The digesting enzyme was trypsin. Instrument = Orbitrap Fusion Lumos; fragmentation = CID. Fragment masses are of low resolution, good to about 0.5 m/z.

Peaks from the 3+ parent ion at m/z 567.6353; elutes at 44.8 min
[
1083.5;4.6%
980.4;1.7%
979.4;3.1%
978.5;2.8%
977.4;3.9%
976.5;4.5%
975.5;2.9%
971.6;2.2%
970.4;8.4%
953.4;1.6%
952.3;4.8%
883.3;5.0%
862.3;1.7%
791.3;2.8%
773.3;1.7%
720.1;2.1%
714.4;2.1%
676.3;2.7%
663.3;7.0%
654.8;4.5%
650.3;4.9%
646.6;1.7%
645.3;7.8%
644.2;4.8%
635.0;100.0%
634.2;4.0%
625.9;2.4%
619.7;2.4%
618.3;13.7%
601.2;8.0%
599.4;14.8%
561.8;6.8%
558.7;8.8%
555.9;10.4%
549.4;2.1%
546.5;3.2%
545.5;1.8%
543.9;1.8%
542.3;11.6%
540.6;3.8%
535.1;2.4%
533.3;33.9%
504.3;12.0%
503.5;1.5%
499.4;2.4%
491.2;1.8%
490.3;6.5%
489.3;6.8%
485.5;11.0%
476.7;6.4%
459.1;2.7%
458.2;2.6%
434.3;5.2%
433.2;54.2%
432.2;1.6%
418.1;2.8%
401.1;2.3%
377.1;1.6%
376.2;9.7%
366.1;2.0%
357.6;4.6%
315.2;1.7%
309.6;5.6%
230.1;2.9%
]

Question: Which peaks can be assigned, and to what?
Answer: y(5)(2+) at 366.1, y(1) at 376.2, y(2) at 433.2, y(2) isotope at 434.3, b(2)-H2O at 458.2, b(6)(2+) at 485.5, y(3) at 504.3, b(7)-H2O(2+) at 533.3, b(7)(2+) at 542.3, y(8)(2+) at 555.9, b(8)(2+) at 599.4, y(4) at 618.3, b(9)(2+) at 635.0, y(5)-NH3 at 714.4, b(5) at 883.3, b(6)-H2O at 952.3, b(6)-H2O isotope at 953.4, b(6) at 970.4, b(7) at 1083.5

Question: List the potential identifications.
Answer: (tmt)-M(ox)VDEYSLNAGK(tmt)
Est. probability: 99%
Runners-up: none found

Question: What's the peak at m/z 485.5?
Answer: The peak at m/z 485.5 is b(6)(2+): the first 6 residues (MVDEYS), charge 2+.

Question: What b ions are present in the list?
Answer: b5, b6, b7, b8 and b9.

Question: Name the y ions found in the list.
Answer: y1, y2, y3, y4, y5 and y8.